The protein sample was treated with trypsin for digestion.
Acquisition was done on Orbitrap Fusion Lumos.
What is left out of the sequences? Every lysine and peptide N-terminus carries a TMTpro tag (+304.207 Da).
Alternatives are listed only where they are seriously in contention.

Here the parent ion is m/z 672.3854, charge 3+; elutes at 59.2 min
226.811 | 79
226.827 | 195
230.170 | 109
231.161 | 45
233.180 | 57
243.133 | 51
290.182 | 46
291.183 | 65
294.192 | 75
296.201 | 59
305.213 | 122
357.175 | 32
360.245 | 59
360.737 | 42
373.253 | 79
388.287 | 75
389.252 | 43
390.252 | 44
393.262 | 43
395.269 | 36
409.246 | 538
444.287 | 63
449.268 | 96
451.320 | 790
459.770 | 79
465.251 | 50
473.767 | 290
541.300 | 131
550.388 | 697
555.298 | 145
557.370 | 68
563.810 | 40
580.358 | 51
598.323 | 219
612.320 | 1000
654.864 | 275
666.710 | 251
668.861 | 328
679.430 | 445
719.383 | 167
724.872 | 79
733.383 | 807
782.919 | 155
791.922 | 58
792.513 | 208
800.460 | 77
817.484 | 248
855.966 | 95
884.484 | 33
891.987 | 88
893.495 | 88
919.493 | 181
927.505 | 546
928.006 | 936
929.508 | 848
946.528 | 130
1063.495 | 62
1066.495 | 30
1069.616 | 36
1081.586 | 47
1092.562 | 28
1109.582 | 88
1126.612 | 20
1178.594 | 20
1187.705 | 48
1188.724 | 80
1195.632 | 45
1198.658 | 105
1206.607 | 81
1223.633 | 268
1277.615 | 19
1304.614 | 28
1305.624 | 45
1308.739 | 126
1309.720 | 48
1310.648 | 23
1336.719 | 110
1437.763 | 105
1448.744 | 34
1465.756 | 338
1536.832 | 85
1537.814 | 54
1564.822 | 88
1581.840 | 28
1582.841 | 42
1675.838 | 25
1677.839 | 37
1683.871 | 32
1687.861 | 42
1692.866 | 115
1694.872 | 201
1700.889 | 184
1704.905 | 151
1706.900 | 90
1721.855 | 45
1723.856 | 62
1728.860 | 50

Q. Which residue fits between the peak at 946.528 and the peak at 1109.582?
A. With a residue mass of 163.063, tyrosine (Y) matches the gap of 163.054.

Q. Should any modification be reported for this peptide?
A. No, there is none to report.

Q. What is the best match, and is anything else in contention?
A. RLQDEYNLEVK
Confidence: high
Other candidates: -

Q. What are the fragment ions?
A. 612.320 [b7^2]; 929.508 [b5-NH3]; 733.383 [b9^2]; 451.320 [y1]; 550.388 [y2]; 409.246 [b4^2]; 679.430 [y3]; 1465.756 [b9]; 668.861 [b8^2]; 473.767 [b5^2]; 1223.633 [b7]; 666.710 [prec-NH3^3]; 817.484 [b4]; 792.513 [y4]; 782.919 [b10^2]; 555.298 [b6^2]; 946.528 [b5]; 305.213 [tag ion]; 1336.719 [b8]; 1198.658 [y7]; 1437.763 [a9]; 1109.582 [b6]; 1564.822 [b10]; 1536.832 [y10-H2O]; 1206.607 [b7-NH3]; 724.872 [b9-NH3^2]; 800.460 [b4-NH3]; 557.370 [b2-NH3]; 1537.814 [y10-NH3]; 243.133 [int LE]; 465.251 [b5-NH3^2]; 1195.632 [a7]; 231.161 [b1^2]; 1069.616 [y6]; 1448.744 [b9-NH3]; 357.175 [int LQD]; 1092.562 [b6-NH3]

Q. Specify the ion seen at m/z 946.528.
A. The peak at m/z 946.528 comes from b5, that is, the first 5 residues (RLQDE), charge 1+.

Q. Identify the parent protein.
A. Peptide chain release factor 3 (prfC, Q6ML87), residues 458 to 468.